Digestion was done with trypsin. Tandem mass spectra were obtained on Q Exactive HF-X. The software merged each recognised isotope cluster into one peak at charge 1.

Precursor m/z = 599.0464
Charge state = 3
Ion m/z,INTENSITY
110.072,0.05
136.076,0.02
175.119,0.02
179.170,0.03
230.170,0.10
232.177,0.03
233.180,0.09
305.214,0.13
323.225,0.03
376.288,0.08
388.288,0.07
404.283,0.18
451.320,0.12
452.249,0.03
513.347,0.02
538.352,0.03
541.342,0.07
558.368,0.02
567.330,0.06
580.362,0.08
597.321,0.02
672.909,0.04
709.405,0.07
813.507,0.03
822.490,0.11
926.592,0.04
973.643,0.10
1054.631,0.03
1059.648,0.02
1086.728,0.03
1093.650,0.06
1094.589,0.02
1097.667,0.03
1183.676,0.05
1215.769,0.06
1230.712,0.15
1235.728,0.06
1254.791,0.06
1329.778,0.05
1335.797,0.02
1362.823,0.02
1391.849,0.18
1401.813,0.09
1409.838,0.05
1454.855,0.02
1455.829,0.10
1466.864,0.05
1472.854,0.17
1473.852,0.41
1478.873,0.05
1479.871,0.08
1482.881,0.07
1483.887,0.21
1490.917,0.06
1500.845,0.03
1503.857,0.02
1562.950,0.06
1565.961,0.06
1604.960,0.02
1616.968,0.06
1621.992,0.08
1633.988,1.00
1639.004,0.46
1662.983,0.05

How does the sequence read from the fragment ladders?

The precursor is at m/z 599.0464, its charge is 3+, and its neutral mass is 1794.117 Da.

The y series goes from the C-terminus, and its starting value is water plus a proton (19.018):
y1 451.320: +432.302 = K(+304.21)
y2 580.362: +129.042 = E
y3 709.405: +129.043 = E
y4 822.490: +113.085 = L/I
y5 1254.791: +432.301 = K(+304.21)
y6 1391.849: +137.058 = H
From the last y ion to the intact peptide (MH+): 403.28 = V with the terminal +304.21

b-ion series, N-terminus onward, starting at 1.007 (a proton):
b1 404.283: +403.276 = V with the terminal +304.21
b2 541.342: +137.059 = H
b3 973.643: +432.301 = K(+304.21)
b4 1086.728: +113.085 = L/I
b5 1215.769: +129.041 = E
Last b -> MH+ - H2O (whole peptide): 561.35 = a gap that may be E + K(+304.21) (this step gives no order)

Peptide matched to the spectrum: (tmtpro)-VHK(tmtpro)LEEK(tmtpro), computed mass 1794.119 Da. Caveat: nothing in these steps tells L from I.

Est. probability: 0.99
Assigned peaks: 110.072 imm(H); 305.214 whole tag; 376.288 a_1; 404.283 b_1; 451.320 y_1; 513.347 a_2; 541.342 b_2; 580.362 y_2; 672.909 b_6++; 709.405 y_3; 822.490 y_4; 973.643 b_3; 1086.728 b_4; 1215.769 b_5; 1254.791 y_5; 1391.849 y_6